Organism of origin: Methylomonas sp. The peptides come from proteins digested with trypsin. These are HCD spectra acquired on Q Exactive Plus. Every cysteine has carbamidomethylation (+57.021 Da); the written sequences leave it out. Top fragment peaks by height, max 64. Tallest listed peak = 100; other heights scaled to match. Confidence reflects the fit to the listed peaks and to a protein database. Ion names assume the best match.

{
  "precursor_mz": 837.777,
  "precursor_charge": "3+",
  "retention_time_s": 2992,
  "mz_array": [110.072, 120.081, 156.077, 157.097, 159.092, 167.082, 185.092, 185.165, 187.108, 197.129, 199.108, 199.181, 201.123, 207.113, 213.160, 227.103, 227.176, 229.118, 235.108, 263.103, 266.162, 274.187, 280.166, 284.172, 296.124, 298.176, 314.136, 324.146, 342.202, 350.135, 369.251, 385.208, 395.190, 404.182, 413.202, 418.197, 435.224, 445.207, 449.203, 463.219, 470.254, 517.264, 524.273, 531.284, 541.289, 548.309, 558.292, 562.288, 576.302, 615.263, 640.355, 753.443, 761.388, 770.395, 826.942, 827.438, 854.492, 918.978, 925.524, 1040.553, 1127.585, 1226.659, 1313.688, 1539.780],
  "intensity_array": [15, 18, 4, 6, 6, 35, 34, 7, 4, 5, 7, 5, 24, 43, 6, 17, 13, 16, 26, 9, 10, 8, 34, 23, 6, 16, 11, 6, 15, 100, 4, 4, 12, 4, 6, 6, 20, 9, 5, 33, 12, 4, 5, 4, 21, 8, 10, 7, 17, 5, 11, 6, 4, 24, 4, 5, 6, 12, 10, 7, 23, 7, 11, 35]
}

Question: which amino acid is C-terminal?
The residue is lysine (K).

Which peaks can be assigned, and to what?
110.072 is imm. H | 120.081 is imm. F | 157.097 is int. PS-CO | 159.092 is imm. W | 167.082 is int. PS-H2O | 185.092 is int. PS | 185.165 is int. LV-CO | 187.108 is int. SV | 197.129 is int. VP | 199.108 is int. PE-CO | 199.181 is int. IL-CO | 201.123 is int. SL | 207.113 is a2 | 213.160 is int. LV | 227.103 is int. PE | 227.176 is int. IL | 229.118 is int. DI | 235.108 is b2 | 263.103 is int. FD | 266.162 is y2-H2O | 280.166 is int. PSL-H2O | 284.172 is y2 | 296.124 is int. PES-H2O | 298.176 is int. PSL | 314.136 is int. PES | 324.146 is int. WH | 342.202 is int. DIL | 350.135 is b3 | 413.202 is int. PESV | 435.224 is a4 | 445.207 is b4-H2O | 463.219 is b4 | 470.254 is y3 | 524.273 is int. PSLPE | 541.289 is y4 | 548.309 is a5 | 558.292 is b5-H2O | 576.302 is b5 | 615.263 is int. PESVSD | 640.355 is y5 | 753.443 is y6 | 761.388 is y14-H2O²⁺ | 770.395 is y14²⁺ | 826.942 is y15²⁺ | 827.438 is y15²⁺ isotope | 854.492 is y7 | 918.978 is y17²⁺ | 925.524 is y8 | 1040.553 is y9 | 1127.585 is y10 | 1226.659 is y11 | 1313.688 is y12 | 1539.780 is y14

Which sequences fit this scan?
SFDILVPSLPESVSDATLVAWHK (prob. 99%)